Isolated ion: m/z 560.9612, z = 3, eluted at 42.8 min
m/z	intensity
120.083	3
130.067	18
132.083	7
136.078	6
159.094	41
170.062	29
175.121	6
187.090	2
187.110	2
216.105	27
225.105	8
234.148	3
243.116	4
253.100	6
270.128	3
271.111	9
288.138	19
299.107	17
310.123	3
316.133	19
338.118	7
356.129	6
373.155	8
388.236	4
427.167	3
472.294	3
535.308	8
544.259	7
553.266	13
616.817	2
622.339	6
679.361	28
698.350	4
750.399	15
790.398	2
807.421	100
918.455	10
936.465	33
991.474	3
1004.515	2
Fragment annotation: 1004.515 [y8], 616.817 [y10^2], 698.350 [y11^2], 136.078 [imm(Y)]
Sequence: ATLYDISDEEQLRK
Assignment confidence: toss-up
Neutral mass: 1679.862 Da

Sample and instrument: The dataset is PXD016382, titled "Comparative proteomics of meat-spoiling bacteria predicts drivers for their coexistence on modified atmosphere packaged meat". Sample conditions: material: bacterial cells; medium: meat simulation medium; time: exponential growth phase. Proteolytic enzyme: trypsin. The measurements used Q Exactive HF-X as the mass spectrometer and HCD for fragmentation.